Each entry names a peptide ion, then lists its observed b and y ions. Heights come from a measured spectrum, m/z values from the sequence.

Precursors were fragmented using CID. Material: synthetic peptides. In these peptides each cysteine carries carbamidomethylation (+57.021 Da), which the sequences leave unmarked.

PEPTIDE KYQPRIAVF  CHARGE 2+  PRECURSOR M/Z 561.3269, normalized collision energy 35
166.086 = 40 "y1"
265.155 = 40 "y2"
292.166 = 140 "b2"
415.748 = 30 "y7²⁺"
420.224 = 180 "b3"
429.253 = 120 "b7²⁺"
449.276 = 10 "y4"
478.787 = 1000 "b8²⁺"
497.279 = 10 "y8²⁺"
605.377 = 20 "y5"
673.378 = 30 "b5"
702.430 = 860 "y6"
786.462 = 30 "b6"
830.488 = 560 "y7"
857.499 = 80 "b7"
956.568 = 110 "b8"
993.552 = 760 "y8"

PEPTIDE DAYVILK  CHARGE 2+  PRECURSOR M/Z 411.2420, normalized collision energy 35
147.113 = 50 "y1"
187.071 = 310 "b2"
260.197 = 60 "y2"
318.210 = 40 "y5²⁺"
350.135 = 90 "b3"
353.729 = 30 "y6²⁺"
373.281 = 120 "y3"
449.203 = 50 "b4"
472.349 = 270 "y4"
562.287 = 40 "b5"
635.413 = 1000 "y5"
675.371 = 50 "b6"

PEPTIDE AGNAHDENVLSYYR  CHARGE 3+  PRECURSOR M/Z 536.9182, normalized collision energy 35
294.642 = 30 "y4²⁺"
338.182 = 60 "y2"
351.184 = 220 "y5²⁺"
400.719 = 20 "y6²⁺"
405.162 = 60 "b8²⁺"
454.696 = 810 "b9²⁺"
457.740 = 10 "y7²⁺"
501.246 = 210 "y3"
511.239 = 470 "b10²⁺"
554.755 = 130 "b11²⁺"
588.278 = 1000 "y4"
636.286 = 20 "b12²⁺"
683.823 = 100 "y11²⁺"
695.274 = 20 "b7"
701.362 = 640 "y5"
740.844 = 20 "y12²⁺"
800.430 = 10 "y6"
809.317 = 90 "b8"
908.386 = 290 "b9"
1021.470 = 20 "b10"

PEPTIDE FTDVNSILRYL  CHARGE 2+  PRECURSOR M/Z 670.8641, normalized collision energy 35
249.123 = 50 "b2"
295.165 = 70 "y2"
364.150 = 120 "b3"
382.737 = 10 "y6²⁺"
439.758 = 40 "y7²⁺"
451.266 = 240 "y3"
463.219 = 140 "b4"
489.293 = 30 "y8²⁺"
523.785 = 90 "b9²⁺"
546.806 = 20 "y9²⁺"
564.350 = 350 "y4"
577.262 = 130 "b5"
597.330 = 110 "y10²⁺"
605.317 = 1000 "b10²⁺"
664.294 = 30 "b6"
677.434 = 30 "y5"
764.466 = 160 "y6"
777.378 = 80 "b7"
878.509 = 230 "y7"
890.462 = 50 "b8"
977.578 = 80 "y8"
1046.563 = 240 "b9"
1092.605 = 140 "y9"
1209.626 = 50 "b10"

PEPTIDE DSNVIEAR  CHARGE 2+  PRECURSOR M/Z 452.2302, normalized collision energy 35
175.119 = 50 "y1"
203.066 = 40 "b2"
246.156 = 70 "y2"
317.109 = 80 "b3"
351.201 = 50 "y6²⁺"
375.199 = 230 "y3"
394.717 = 20 "y7²⁺"
416.178 = 520 "b4"
488.283 = 1000 "y4"
529.262 = 100 "b5"
587.351 = 110 "y5"
658.304 = 30 "b6"
701.394 = 100 "y6"
729.341 = 10 "b7"

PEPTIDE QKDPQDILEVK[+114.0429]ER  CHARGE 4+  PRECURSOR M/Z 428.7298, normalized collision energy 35
129.084 = 40 "b2²⁺"
175.119 = 150 "y1"
182.771 = 30 "y3³⁺"
186.598 = 20 "b3²⁺"
235.124 = 20 "b4²⁺"
257.161 = 40 "b2"
273.653 = 350 "y3²⁺"
296.503 = 20 "y6³⁺"
299.153 = 120 "b5²⁺"
304.162 = 820 "y2"
323.188 = 680 "y4²⁺"
334.198 = 40 "y7³⁺"
356.667 = 170 "b6²⁺"
372.188 = 140 "b3"
387.709 = 190 "y5²⁺"
413.209 = 240 "b7²⁺"
444.251 = 630 "y6²⁺"
447.577 = 430 "y10³⁺"
469.241 = 250 "b4"
469.751 = 490 "b8²⁺"
485.919 = 30 "y11³⁺"
500.793 = 240 "y7²⁺"
513.267 = 40 "b12³⁺"
534.272 = 620 "b9²⁺"
546.299 = 1000 "y3"
558.306 = 540 "y8²⁺"
583.806 = 400 "b10²⁺"
597.299 = 60 "b5"
645.368 = 350 "y4"
670.862 = 20 "y10²⁺"
712.326 = 10 "b6"
728.376 = 30 "y11²⁺"
774.410 = 170 "y5"
792.423 = 20 "y12²⁺"
825.410 = 30 "b7"
887.495 = 50 "y6"

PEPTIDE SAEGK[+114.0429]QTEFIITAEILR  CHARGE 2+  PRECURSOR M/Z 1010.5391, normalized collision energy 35
288.119 = 10 "b3"
401.287 = 120 "y3"
473.217 = 20 "b8²⁺"
530.330 = 250 "y4"
587.278 = 210 "b5"
601.367 = 280 "y5"
602.850 = 10 "y10²⁺"
702.414 = 1000 "y6"
715.337 = 180 "b6"
717.404 = 10 "y12²⁺"
745.878 = 20 "b13²⁺"
810.399 = 30 "b14²⁺"
815.499 = 870 "y7"
816.385 = 420 "b7"
838.473 = 140 "y13²⁺"
866.983 = 430 "y14²⁺"
923.483 = 30 "b16²⁺"
928.583 = 440 "y8"
931.505 = 110 "y15²⁺"
945.427 = 290 "b8"
1075.651 = 590 "y9"
1092.496 = 160 "b9"
1204.694 = 350 "y10"
1205.580 = 550 "b10"
1305.741 = 560 "y11"
1318.664 = 330 "b11"
1419.711 = 100 "b12"
1433.800 = 450 "y12"
1490.749 = 90 "b13"
1619.791 = 60 "b14"
1732.875 = 70 "b15"
1845.959 = 50 "b16"

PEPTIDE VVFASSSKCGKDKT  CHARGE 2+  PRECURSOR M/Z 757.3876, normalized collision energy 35
248.160 = 40 "y2"
346.213 = 60 "b3"
363.187 = 30 "y3"
417.250 = 30 "b4"
483.739 = 10 "b9²⁺"
504.282 = 20 "b5"
512.250 = 10 "b10²⁺"
548.304 = 50 "y5"
584.785 = 60 "y11²⁺"
633.811 = 90 "b12²⁺"
658.319 = 470 "y12²⁺"
678.346 = 20 "b7"
697.858 = 1000 "b13²⁺"
708.334 = 190 "y6"
806.441 = 20 "b8"
836.429 = 70 "y7"
923.461 = 60 "y8"
966.471 = 30 "b9"
1010.494 = 80 "y9"
1097.526 = 190 "y10"
1151.588 = 90 "b11"
1168.563 = 60 "y11"
1266.615 = 130 "b12"
1315.631 = 60 "y12"

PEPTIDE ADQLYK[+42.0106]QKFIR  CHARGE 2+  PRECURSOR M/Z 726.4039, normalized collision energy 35
288.203 = 90 "y2"
315.130 = 180 "b3"
381.195 = 30 "b6²⁺"
428.214 = 90 "b4"
431.269 = 80 "y6²⁺"
435.271 = 370 "y3"
445.224 = 30 "b7²⁺"
509.272 = 40 "b8²⁺"
512.801 = 100 "y7²⁺"
563.366 = 280 "y4"
569.343 = 130 "y8²⁺"
582.806 = 60 "b9²⁺"
591.277 = 100 "b5"
633.372 = 1000 "y9²⁺"
639.348 = 40 "b10²⁺"
691.425 = 620 "y5"
761.383 = 140 "b6"
861.531 = 600 "y6"
889.441 = 110 "b7"
1017.536 = 70 "b8"
1024.594 = 670 "y7"
1137.678 = 160 "y8"
1164.605 = 110 "b9"
1265.736 = 10 "y9"
1277.689 = 230 "b10"

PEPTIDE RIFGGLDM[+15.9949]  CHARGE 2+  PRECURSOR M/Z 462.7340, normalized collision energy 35
166.053 = 330 "y1"
270.192 = 250 "b2"
281.080 = 670 "y2"
380.211 = 40 "b7²⁺"
394.164 = 140 "y3"
417.261 = 360 "b3"
451.186 = 90 "y4"
474.282 = 130 "b4"
508.207 = 270 "y5"
531.304 = 190 "b5"
644.388 = 1000 "b6"
655.276 = 260 "y6"
759.415 = 860 "b7"

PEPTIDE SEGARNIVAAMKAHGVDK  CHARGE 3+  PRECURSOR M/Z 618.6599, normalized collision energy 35
209.618 = 27 "y4²⁺"
217.082 = 27 "b2"
262.140 = 67 "y2"
313.666 = 27 "y6²⁺"
361.208 = 40 "y3"
364.688 = 80 "b7²⁺"
377.714 = 53 "y7²⁺"
414.222 = 67 "b8²⁺"
418.230 = 133 "y4"
443.234 = 80 "y8²⁺"
449.741 = 67 "b9²⁺"
478.753 = 67 "y9²⁺"
485.259 = 67 "b10²⁺"
501.242 = 40 "b5"
514.271 = 120 "y10²⁺"
550.779 = 40 "b11²⁺"
555.289 = 253 "y5"
563.805 = 107 "y11²⁺"
626.326 = 200 "y6"
650.346 = 187 "b13²⁺"
677.369 = 53 "y13²⁺"
718.875 = 307 "b14²⁺"
728.369 = 240 "b7"
747.386 = 133 "b15²⁺"
754.421 = 293 "y7"
755.420 = 120 "y14²⁺"
790.938 = 80 "y15²⁺"
796.920 = 560 "b16²⁺"
819.449 = 173 "y16²⁺"
827.437 = 240 "b8"
854.433 = 1000 "b17²⁺"
885.461 = 147 "y8"
898.474 = 133 "b9"
956.498 = 107 "y9"
969.511 = 213 "b10"
1027.535 = 147 "y10"
1100.552 = 187 "b11"
1228.647 = 13 "b12"

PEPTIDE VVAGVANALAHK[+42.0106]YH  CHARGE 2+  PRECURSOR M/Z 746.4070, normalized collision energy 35
270.181 = 20 "b3"
319.140 = 80 "y2"
327.203 = 190 "b4"
426.271 = 120 "b5"
441.235 = 30 "y7²⁺"
489.246 = 210 "y3"
497.308 = 50 "b6"
498.257 = 60 "y8²⁺"
533.775 = 80 "y9²⁺"
583.309 = 110 "y10²⁺"
587.341 = 80 "b12²⁺"
611.351 = 260 "b7"
626.305 = 490 "y4"
647.339 = 1000 "y12²⁺"
668.872 = 20 "b13²⁺"
682.388 = 210 "b8"
696.873 = 130 "y13²⁺"
697.342 = 710 "y5"
795.472 = 80 "b9"
810.426 = 330 "y6"
866.509 = 120 "b10"
881.463 = 210 "y7"
995.506 = 370 "y8"
1003.568 = 190 "b11"
1066.543 = 640 "y9"
1165.611 = 40 "y10"
1173.674 = 160 "b12"
1222.633 = 80 "y11"
1293.670 = 110 "y12"
1336.737 = 550 "b13"

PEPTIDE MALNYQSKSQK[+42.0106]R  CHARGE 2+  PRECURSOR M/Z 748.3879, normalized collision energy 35
316.169 = 80 "b3"
345.224 = 100 "y2"
388.225 = 10 "y6²⁺"
430.212 = 90 "b4"
452.254 = 30 "y7²⁺"
473.283 = 180 "y3"
533.786 = 140 "y8²⁺"
560.315 = 1000 "y4"
576.279 = 70 "b10²⁺"
590.807 = 480 "y9²⁺"
593.275 = 170 "b5"
647.349 = 830 "y10²⁺"
682.868 = 260 "y11²⁺"
688.410 = 400 "y5"
721.334 = 110 "b6"
775.442 = 860 "y6"
808.366 = 40 "b7"
903.501 = 730 "y7"
936.461 = 120 "b8"
1023.493 = 80 "b9"
1066.564 = 520 "y8"
1151.551 = 60 "b10"
1180.607 = 270 "y9"
1293.691 = 60 "y10"
1321.657 = 100 "b11"
1364.728 = 10 "y11"

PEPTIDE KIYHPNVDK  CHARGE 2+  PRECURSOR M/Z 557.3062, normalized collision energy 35
242.186 = 70 "b2"
262.140 = 120 "y2"
355.185 = 80 "y6²⁺"
361.208 = 50 "y3"
377.206 = 60 "b6²⁺"
405.250 = 120 "b3"
426.740 = 50 "b7²⁺"
436.717 = 150 "y7²⁺"
475.251 = 80 "y4"
484.253 = 180 "b8²⁺"
493.259 = 500 "y8²⁺"
542.309 = 830 "b4"
572.304 = 1000 "y5"
639.361 = 10 "b5"
709.363 = 380 "y6"
753.404 = 60 "b6"
852.473 = 200 "b7"
872.426 = 930 "y7"
967.500 = 420 "b8"
985.510 = 490 "y8"